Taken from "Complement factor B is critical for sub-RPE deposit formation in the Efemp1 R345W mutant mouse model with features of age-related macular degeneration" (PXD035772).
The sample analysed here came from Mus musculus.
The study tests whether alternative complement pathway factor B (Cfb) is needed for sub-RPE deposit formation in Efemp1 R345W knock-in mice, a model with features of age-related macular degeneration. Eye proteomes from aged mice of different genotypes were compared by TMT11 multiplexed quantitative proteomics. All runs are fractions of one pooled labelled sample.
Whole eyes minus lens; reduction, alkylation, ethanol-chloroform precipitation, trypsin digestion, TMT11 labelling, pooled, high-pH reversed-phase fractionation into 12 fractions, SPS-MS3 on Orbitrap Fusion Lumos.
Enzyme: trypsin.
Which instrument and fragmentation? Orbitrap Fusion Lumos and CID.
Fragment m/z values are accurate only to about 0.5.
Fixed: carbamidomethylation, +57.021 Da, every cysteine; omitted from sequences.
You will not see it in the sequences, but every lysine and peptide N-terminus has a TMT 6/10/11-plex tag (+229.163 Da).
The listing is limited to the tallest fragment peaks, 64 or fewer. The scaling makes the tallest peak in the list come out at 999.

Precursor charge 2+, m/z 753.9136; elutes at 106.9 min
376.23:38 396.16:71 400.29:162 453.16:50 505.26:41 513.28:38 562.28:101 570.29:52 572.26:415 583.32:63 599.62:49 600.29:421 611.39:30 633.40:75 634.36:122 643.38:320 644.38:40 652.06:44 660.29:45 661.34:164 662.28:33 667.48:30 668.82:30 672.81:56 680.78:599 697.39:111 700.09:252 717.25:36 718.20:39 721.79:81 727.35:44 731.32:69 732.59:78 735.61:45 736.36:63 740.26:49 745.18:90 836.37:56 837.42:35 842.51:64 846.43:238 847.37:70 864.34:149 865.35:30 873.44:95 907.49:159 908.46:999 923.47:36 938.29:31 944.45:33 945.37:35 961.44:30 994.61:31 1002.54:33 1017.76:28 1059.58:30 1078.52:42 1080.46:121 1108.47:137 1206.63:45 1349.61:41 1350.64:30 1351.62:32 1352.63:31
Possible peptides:
#1 AFNVPDEEK: 0.99
Modified residues: only the fixed ones
Chemical formula: C62[13C]8H109N13[15N]2O21
Monoisotopic mass: 1505.8132 Da
Mass error: -0.3 ppm
Explained intensity: 23%
Bond coverage: 7 of 8
Protein: Protocadherin Fat 4 (Fat4, Q2PZL6)
Position in protein: 3272-3280
Organism: Mus musculus
Fragment assignments: {"376.23": "y1", "505.26": "y2", "562.28": "b3", "633.40": "a4", "634.36": "y3", "643.38": "b4-H2O", "661.34": "b4", "662.28": "b4+i", "731.32": "y4-H2O", "745.18": "prec-H2O(2+)", "846.43": "y5", "847.37": "y5+i", "873.44": "b6", "1002.54": "b7", "1059.58": "y7", "1206.63": "y8"}